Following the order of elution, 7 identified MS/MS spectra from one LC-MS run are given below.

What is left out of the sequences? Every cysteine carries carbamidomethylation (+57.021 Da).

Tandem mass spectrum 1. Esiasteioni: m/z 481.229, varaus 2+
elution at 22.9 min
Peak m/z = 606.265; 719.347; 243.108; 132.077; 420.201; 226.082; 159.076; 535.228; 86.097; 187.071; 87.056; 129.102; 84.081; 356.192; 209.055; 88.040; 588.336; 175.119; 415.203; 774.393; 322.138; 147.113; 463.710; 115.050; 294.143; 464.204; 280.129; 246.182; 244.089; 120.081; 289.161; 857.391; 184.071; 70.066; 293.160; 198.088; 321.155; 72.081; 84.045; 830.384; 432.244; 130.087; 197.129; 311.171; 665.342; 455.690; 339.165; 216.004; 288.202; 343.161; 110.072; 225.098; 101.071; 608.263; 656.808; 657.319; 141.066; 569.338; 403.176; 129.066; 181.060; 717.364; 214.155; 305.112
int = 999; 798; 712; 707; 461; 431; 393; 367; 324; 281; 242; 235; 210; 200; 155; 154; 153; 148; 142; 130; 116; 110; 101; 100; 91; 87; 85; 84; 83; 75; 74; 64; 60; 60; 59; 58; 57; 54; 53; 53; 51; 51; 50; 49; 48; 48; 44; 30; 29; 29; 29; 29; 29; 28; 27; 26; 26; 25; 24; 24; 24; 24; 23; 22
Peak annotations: y5+ 606.265; y6+ 719.347; b2+ 243.108; y3+ 420.201; b2-NH3+ 226.082; int. AD-CO 159.076; y4+ 535.228; imm(L/I) 86.097; int. AD 187.071; a1+ 87.056; b3+ 356.192; imm(D) 88.040; y1+ 175.119; y7-H2O++ 415.203; y2+ 289.161; imm(Q-NH3) 84.045; y7-NH3+ 830.384; b3-NH3+ 339.165; b2-H2O+ 225.098; imm(Q) 101.071; y3-NH3+ 403.176
Candidate peptides: {"NQLADMNR": "99%"}

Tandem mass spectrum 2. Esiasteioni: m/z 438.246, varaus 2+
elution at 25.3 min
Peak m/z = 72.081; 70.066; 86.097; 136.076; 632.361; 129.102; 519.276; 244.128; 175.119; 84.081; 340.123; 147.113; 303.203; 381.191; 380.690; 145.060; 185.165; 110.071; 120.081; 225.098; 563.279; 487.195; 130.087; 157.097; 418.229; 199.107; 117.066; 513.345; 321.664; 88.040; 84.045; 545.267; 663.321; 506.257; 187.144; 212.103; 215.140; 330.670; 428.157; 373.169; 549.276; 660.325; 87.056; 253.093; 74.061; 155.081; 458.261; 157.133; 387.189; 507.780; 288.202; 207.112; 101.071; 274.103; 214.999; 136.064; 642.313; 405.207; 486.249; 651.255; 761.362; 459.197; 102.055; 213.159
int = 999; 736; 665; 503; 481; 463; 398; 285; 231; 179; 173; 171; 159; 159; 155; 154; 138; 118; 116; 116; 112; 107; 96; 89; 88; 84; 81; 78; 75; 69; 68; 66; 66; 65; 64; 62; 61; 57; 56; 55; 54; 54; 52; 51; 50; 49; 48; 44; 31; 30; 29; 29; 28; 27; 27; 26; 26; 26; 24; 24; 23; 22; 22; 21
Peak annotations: imm(V) 72.081; imm(L/I) 86.097; y6+ 632.361; y1-H2O+ 129.102; y5+ 519.276; b3+ 244.128; imm(K-NH3) 84.081; y1+ 147.113; y3+ 303.203; b2+ 145.060; int. VI-CO 185.165; y1-NH3+ 130.087; int. GV 157.097; y4+ 418.229; a2+ 117.066; imm(D) 88.040; int. IT-CO 187.144; int. IT 215.140; int. TDGV 373.169; imm(T) 74.061; b5+ 458.261; int. ITDG 387.189; int. TDG 274.103; int. VI 213.159
Candidate peptides: {"SGVITDGVK": "99%"}
Likely co-fragmented peptide: SHDFYPGTTER/3 at m/z 437.20, with y1+ 175.119; b2+ 225.098; b3+ 340.123; y3+ 405.207; b4+ 487.195; y4+ 506.257; y5+ 563.279

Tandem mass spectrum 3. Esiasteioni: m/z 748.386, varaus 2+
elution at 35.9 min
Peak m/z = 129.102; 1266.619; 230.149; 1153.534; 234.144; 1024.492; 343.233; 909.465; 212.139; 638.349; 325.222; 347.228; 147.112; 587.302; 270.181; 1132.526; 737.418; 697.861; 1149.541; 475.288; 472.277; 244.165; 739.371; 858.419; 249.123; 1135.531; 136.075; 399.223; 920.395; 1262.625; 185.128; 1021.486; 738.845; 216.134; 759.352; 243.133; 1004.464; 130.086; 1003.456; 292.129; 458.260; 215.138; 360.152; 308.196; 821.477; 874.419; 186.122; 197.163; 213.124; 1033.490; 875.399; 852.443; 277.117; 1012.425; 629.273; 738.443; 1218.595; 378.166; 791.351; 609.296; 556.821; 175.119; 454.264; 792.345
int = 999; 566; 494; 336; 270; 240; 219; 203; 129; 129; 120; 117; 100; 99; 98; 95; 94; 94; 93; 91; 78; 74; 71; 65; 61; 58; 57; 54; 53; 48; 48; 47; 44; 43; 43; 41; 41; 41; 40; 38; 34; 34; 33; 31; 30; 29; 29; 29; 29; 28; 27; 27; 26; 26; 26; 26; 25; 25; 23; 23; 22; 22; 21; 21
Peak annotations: y1-H2O+ 129.102; y11+ 1266.619; b2+ 230.149; y10+ 1153.534; y2+ 234.144; y9+ 1024.492; b3+ 343.233; y8+ 909.465; b2-H2O+ 212.139; y5+ 638.349; b3-H2O+ 325.222; y3+ 347.228; y1+ 147.112; b5+ 587.302; y6+ 737.418; y12++ 697.861; b10+ 1149.541; y4+ 475.288; b4+ 472.277; b8+ 858.419; y10-H2O+ 1135.531; imm(Y) 136.075; b11+ 1262.625; b9+ 1021.486; y2-H2O+ 216.134; b7+ 759.352; int. LE 243.133; b9-NH3+ 1004.464; y1-NH3+ 130.086; int. YQ 292.129; y4-NH3+ 458.260; int. LE-CO 215.138; b2-NH3+ 213.124; y7+ 852.443; int. DVY 378.166; b4-H2O+ 454.264
Candidate peptides: {"TKLEDGDVYQISK": "99%"}

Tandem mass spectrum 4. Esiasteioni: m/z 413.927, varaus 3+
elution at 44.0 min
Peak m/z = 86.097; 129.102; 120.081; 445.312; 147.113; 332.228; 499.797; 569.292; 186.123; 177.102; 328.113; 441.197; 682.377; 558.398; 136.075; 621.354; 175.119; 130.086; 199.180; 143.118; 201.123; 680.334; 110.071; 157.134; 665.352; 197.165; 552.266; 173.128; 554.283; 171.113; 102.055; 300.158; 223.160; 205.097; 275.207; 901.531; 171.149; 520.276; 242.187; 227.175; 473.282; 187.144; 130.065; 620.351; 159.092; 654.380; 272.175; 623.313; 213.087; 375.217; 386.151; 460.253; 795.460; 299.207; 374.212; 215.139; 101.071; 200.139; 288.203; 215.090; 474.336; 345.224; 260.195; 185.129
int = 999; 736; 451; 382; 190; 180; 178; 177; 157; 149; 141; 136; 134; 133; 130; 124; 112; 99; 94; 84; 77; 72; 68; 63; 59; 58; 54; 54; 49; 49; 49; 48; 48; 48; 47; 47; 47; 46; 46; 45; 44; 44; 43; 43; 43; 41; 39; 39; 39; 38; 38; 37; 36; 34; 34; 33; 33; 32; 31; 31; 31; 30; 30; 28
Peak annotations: imm(L/I) 86.097; y1-H2O+ 129.102; y4+ 445.312; y1+ 147.113; y3+ 332.228; y9++ 499.797; b5+ 569.292; int. GK 186.123; int. PDD 328.113; int. LPDD 441.197; b6+ 682.377; y5+ 558.398; y1-NH3+ 130.086; int. LL-CO 199.180; int. LG-CO 143.118; b6-NH3+ 665.352; b5-NH3+ 552.266; int. PDDLL 554.283; int. LG 171.113; y4++ 223.160; y2+ 275.207; y8+ 901.531; b2+ 242.187; int. LL 227.175; a6+ 654.380; int. PD 213.087; b7+ 795.460; int. LGK 299.207
Candidate peptides: {"KLPDDLLLGKK": "99%"}

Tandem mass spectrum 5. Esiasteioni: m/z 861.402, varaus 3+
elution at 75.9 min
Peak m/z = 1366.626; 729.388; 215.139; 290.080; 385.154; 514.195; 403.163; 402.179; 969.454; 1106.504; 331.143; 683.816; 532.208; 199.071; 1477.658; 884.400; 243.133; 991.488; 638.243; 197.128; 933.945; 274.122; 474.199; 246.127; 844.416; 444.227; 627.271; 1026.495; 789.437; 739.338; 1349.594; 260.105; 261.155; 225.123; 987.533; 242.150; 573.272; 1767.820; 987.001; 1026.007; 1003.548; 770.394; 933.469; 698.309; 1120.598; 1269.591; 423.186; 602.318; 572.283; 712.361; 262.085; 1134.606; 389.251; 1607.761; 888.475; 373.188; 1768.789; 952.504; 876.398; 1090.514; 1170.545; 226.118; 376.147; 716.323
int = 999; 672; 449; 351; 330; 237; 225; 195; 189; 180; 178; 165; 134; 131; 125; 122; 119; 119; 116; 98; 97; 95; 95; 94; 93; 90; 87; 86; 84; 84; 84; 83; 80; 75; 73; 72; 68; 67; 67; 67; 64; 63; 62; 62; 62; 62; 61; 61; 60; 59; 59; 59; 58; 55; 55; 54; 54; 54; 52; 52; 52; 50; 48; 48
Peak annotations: y11+ 1366.626; y6+ 729.388; a2+ 215.139; int. CE 290.080; b3-H2O+ 385.154; b4-H2O+ 514.195; b3+ 403.163; int. CLQ 402.179; y16++ 969.454; y9+ 1106.504; int. AVC 331.143; y11++ 683.816; b4+ 532.208; y12-NH3+ 1477.658; y14++ 884.400; b2+ 243.133; y8+ 991.488; int. PYDFD 638.243; y15++ 933.945; int. IC 274.122; int. CEIA 474.199; int. IC-CO 246.127; y7+ 844.416; int. IAVC 444.227; b5-H2O+ 627.271; y12-NH3++ 739.338; y11-NH3+ 1349.594; int. VC 260.105; y2+ 261.155; b2-H2O+ 225.123; int. LQ 242.150; y14+ 1767.820; y17++ 1026.007; b6-H2O+ 698.309; y10+ 1269.591; y6-NH3+ 712.361; int. CE-CO 262.085; y3+ 389.251; y13+ 1607.761; int. VCL 373.188; y18++ 1090.514; y19++ 1170.545; int. QP 226.118; int. PYD 376.147; b6+ 716.323
Candidate peptides: {"EICEIAVCLQPYDFDPNEKNK": "99%"}

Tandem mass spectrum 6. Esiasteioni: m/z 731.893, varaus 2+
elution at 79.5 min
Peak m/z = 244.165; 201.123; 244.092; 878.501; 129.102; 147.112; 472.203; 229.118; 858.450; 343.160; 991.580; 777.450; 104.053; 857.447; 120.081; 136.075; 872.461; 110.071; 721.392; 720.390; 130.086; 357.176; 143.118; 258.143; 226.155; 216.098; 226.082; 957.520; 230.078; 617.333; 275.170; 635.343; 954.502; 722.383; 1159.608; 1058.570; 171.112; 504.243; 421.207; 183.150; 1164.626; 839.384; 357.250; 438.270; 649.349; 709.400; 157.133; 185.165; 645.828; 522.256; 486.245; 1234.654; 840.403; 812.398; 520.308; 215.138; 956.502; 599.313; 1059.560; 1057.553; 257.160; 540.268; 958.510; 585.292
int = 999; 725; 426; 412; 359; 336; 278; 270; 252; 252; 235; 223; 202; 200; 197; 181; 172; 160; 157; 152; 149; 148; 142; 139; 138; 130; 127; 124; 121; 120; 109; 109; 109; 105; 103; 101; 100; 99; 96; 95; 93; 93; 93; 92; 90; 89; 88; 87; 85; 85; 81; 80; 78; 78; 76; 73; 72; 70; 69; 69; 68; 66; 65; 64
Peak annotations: y2+ 244.165; a2+ 201.123; int. NE 244.092; y8+ 878.501; y1-H2O+ 129.102; y1+ 147.112; b4+ 472.203; b2+ 229.118; b3+ 343.160; y9+ 991.580; y7+ 777.450; imm(Y) 136.075; y1-NH3+ 130.086; int. INE 357.176; int. GSI 258.143; y2-H2O+ 226.155; int. NE-CO 216.098; int. NE-H2O 226.082; int. GSIY 421.207; y3+ 357.250; y4+ 520.308; int. LT 215.138; b5+ 585.292
Candidate peptides: {"DINELTGSIYIPK": "99%"}

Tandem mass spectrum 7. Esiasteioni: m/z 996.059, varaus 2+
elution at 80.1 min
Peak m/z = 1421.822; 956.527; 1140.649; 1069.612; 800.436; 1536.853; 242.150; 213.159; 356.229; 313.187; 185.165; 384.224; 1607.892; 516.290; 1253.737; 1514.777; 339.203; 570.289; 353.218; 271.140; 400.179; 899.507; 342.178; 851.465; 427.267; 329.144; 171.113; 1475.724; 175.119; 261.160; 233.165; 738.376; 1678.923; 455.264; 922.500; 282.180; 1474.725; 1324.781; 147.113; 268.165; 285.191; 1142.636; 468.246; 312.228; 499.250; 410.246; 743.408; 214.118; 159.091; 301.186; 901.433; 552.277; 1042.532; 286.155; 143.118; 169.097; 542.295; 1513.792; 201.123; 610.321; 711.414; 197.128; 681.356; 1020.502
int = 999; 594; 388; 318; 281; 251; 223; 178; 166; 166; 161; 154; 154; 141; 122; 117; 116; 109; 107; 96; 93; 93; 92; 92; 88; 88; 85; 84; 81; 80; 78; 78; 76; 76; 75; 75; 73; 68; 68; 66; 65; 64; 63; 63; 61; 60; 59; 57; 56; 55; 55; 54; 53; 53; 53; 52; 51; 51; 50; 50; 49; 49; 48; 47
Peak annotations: y15+ 1421.822; y10+ 956.527; y12+ 1140.649; y11+ 1069.612; y8+ 800.436; y16+ 1536.853; b3+ 242.150; a5+ 356.229; b4+ 313.187; b5+ 384.224; y17+ 1607.892; y5+ 516.290; y13+ 1253.737; b7+ 570.289; int. PALA 353.218; int. VGN 271.140; y9+ 899.507; int. GNIG 342.178; b10+ 851.465; a6+ 427.267; int. AAAD 329.144; b2+ 171.113; y1+ 175.119; b9+ 738.376; y18+ 1678.923; b6+ 455.264; b11+ 922.500; int. PAL 282.180; y14+ 1324.781; a4+ 285.191; int. AAA 214.118; b7-H2O+ 552.277; a2+ 143.118; int. PA 169.097; a7+ 542.295; y15++ 711.414
Candidate peptides: {"GIAAAADPALAIGVGNIGGNIR": "99%"}

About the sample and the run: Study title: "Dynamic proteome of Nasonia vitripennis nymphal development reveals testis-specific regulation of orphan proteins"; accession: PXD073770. Sample from Nasonia vitripennis. The enzyme used for digestion was trypsin. For these measurements the instrument was Q Exactive HF.